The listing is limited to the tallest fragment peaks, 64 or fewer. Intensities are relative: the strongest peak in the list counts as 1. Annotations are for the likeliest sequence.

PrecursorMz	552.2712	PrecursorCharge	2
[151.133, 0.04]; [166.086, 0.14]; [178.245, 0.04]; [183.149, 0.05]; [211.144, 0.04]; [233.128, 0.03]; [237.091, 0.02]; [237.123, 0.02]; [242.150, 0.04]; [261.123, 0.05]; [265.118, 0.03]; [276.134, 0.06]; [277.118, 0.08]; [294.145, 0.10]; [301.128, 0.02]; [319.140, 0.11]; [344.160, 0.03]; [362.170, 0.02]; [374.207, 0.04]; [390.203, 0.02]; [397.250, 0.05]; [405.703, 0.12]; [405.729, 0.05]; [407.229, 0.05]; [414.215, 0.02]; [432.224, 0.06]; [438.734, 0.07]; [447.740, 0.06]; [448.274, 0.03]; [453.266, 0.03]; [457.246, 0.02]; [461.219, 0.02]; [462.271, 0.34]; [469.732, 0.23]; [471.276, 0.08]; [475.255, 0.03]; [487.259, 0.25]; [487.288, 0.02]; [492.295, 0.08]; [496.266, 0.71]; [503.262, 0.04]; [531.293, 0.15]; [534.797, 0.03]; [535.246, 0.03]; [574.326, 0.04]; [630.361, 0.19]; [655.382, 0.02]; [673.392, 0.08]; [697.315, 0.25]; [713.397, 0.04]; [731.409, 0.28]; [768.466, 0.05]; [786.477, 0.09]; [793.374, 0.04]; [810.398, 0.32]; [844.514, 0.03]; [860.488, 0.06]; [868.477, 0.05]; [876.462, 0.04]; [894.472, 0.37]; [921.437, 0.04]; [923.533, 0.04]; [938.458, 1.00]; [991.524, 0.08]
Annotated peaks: y1 +F at 166.086; y2 +Q at 294.145; y3 +L at 407.229; b2 +IP at 211.144; b6 at 697.315; b7 +L at 810.398; b8 +Q at 938.458; y2-H2O at 276.134; y2-NH3 at 277.118; y3-NH3 at 390.203; b7-NH3 at 793.374; b8-NH3 at 921.437; a2 at 183.149
Possible sequences:
1. IPNENELQF | very high, 99%
PTMs: none | Elemental formula: C49H74N12O17 | Calculated mass: 1102.5295 Da | Error: -1.5 ppm | Matched intensity: 33% | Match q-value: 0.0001 | Protein match: AP-2 complex subunit beta (AP2B1, P63010) | Organism: Homo sapiens | Residues the ladder does not order: I1-P2, N3-E6
Likely also present: LPYTVVIHY, charge 2, m/z 552.81; its peaks: y2 at 319.140; b3 at 374.207; y3 at 432.224; b4 at 475.255; y4 at 531.293; b5 at 574.326; y5 at 630.361; b6 at 673.392; y6 at 731.409; b7 at 786.477; y7 at 894.472; b8 at 923.533; y8 at 991.524

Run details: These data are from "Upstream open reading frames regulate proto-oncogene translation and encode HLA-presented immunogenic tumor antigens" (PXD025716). Source species: Homo sapiens. Conditions of this sample: material: CD34-enriched hematopoietic progenitor cells from mobilized blood; clinical group: benign (no hematological malignancy); extract: HLA class I peptides (W6/32 immunoaffinity); method: nano-LC-MS/MS, Orbitrap Fusion Lumos, CID, positive. Digestion enzyme: none used. The method of fragmentation was CID.